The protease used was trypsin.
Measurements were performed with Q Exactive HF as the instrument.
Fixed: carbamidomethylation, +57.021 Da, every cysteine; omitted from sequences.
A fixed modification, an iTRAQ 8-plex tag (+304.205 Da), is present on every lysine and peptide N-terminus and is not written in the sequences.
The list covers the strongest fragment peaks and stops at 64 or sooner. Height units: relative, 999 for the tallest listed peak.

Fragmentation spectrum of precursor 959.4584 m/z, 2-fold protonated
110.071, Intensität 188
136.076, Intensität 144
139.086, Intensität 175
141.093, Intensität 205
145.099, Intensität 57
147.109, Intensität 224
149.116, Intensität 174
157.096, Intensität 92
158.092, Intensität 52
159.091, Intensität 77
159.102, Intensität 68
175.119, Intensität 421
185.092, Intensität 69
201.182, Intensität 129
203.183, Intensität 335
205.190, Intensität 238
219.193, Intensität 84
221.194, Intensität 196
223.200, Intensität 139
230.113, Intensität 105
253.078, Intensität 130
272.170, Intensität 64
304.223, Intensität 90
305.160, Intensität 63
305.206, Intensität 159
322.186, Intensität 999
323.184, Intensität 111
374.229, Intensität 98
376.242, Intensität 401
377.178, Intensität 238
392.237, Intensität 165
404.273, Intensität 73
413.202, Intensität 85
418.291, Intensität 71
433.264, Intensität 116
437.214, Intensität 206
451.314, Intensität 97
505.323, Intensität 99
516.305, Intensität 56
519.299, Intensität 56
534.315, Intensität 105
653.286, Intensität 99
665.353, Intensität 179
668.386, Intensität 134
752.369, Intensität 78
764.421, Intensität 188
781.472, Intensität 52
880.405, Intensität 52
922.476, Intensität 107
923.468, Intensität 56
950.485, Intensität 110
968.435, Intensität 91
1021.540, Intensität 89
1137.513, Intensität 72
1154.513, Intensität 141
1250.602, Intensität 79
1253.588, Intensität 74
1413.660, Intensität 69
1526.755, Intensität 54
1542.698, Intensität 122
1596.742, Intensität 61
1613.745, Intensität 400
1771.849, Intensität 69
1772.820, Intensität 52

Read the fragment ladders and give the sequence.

Taking the precursor at m/z 959.4584 with its charge of 2+, we get a neutral mass of 1916.902 Da.

The y ions, taken from the C-terminus, build up from water plus a proton (19.018):
y1 175.119: +156.101 = R
y2 322.186: +147.067 = F
y3 437.214: +115.028 = D
y5 653.286: +216.072 = perhaps D + T, or E + S (order unknown)
y? 968.435: +315.149 = a gap of unknown composition
y? 1154.513: +186.078 = W
y? 1253.588: +99.075 = V
y? 1542.698: +289.110 = a gap of unknown composition
The last y ion falls 375.21 short of MH+, which corresponds to A with the terminal +304.21

Reading the b ions from the N-terminus, with a proton (1.007) as the start:
b? 433.264: +432.257 = perhaps Q, or A + G, after taking off the terminal +304.21 (order unknown)
b? 534.315: +101.051 = T
b? 665.353: +131.038 = M
b? 764.421: +99.068 = V
b? 1596.742: +832.321 = a gap of unknown composition
Last b ion to whole peptide (MH+, less water): 303.16 = perhaps F + R (order unknown)

Across the two ladders, b 433.264 to the complement of y 1542.698: 57.05 = G

Partial sequence: AGTMVW[315.149][216.072]DFR.

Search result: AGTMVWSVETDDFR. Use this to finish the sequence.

The gap of 315.149 is SVE, calculated 315.143.
The gap of 216.072 is TD, calculated 216.075.
Calculated mass 1916.925 Da; observed 1916.902 Da.

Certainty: probable
Fragment annotation: 322.186 [y2], 175.119 [y1], 437.214 [y3], 764.421 [b5], 665.353 [b4], 1154.513 [y9], 1542.698 [y13], 433.264 [b2], 534.315 [b3], 653.286 [y5], 968.435 [y8], 159.091 [imm(W)], 1253.588 [y10], 305.160 [y2-NH3], 1596.742 [b12], 516.305 [b3-H2O], 158.092 [y1-NH3]